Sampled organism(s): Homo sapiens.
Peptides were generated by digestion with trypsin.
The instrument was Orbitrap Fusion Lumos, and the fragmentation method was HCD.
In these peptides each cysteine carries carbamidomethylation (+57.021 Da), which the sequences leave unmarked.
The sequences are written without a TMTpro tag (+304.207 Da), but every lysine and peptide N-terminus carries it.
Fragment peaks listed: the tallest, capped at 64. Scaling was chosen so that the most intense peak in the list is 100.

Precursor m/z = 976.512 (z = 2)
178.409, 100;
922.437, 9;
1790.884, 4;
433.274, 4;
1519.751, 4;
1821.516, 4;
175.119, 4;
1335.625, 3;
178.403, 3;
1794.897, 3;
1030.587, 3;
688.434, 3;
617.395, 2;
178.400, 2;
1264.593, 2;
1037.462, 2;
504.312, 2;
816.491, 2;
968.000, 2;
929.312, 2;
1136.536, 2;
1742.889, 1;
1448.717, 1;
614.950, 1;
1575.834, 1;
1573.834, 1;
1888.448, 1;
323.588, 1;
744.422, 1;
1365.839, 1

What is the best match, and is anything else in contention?
QALAQVDGGANFSVDR
Match confidence: confident, 99%

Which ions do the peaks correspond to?
- 922.437: y9
- 433.274: b1
- 1519.751: y15
- 175.119: y1
- 1335.625: y13
- 1030.587: b7
- 688.434: b4
- 617.395: b3
- 1264.593: y12
- 1037.462: y10
- 504.312: b2
- 816.491: b5
- 968.000: prec-NH3^2
- 1136.536: y11
- 1448.717: y14

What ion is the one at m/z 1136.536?
Ion y11 is the peak at m/z 1136.536: the last 11 residues (VDGGANFSVDR), charge 1+.

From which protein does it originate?
Oxygen-dependent coproporphyrinogen-III oxidase, mitochondrial (CPOX, P36551), residues 165 to 180.

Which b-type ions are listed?
b1, b2, b3, b4, b5 and b7.